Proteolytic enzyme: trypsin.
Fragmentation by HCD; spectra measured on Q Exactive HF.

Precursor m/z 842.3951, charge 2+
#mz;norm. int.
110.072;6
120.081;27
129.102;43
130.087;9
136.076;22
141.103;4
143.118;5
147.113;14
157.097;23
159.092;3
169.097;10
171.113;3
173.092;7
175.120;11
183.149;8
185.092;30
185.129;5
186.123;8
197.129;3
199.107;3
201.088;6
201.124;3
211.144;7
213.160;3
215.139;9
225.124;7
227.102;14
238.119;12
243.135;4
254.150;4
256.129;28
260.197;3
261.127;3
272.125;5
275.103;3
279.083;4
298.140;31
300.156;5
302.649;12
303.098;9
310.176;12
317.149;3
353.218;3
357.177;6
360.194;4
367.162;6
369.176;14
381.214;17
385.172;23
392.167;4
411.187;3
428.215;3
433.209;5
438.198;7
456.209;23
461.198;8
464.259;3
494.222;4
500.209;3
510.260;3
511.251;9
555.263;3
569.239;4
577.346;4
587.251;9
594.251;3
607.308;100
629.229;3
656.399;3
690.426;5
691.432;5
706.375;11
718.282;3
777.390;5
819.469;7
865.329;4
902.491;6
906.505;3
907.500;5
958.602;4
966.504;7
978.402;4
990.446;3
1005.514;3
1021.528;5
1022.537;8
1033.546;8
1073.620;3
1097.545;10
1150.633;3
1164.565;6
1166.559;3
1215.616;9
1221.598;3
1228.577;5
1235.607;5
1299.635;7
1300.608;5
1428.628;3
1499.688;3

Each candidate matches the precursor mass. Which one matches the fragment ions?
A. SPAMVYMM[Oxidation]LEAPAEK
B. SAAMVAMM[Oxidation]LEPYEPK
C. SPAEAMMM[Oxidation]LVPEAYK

Candidate C: SPAEAMMM[Oxidation]LVPEAYK. In terms of matched b and y ions, the counts are 4 for A, 1 for B and 20 for C.

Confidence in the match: almost certain, 98%
Annotated peaks: y1-H2O (129.102) | y1-NH3 (130.087) | imm. Y (136.076) | internal PA-CO (141.103) | y1 (147.113) | a2 (157.097) | internal PA (169.097) | internal AE-CO (173.092) | b2 (185.092) | internal VP (197.129) | internal PE-CO (199.107) | internal AE (201.088) | internal LV (213.160) | internal PE (227.102) | b3-H2O (238.119) | b3 (256.129) | internal M[Oxidation]L (261.127) | internal AEA (272.125) | internal MM[Oxidation] (279.083) | internal PAE (298.140) | y2 (310.176) | a4 (357.177) | internal M[Oxidation]LV (360.194) | b4-H2O (367.162) | internal PAEA (369.176) | y3 (381.214) | b4 (385.172) | internal MM[Oxidation]L (392.167) | a5 (428.215) | b5-H2O (438.198) | b5 (456.209) | y4 (510.260) | b6-H2O (569.239) | b6 (587.251) | y5 (607.308) | y6 (706.375) | b7 (718.282) | y7 (819.469) | b8 (865.329) | y8 (966.504) | b9 (978.402) | y9-CH4SO (1033.546) | y9 (1097.545) | y10 (1228.577) | y11 (1299.635) | y13 (1499.688)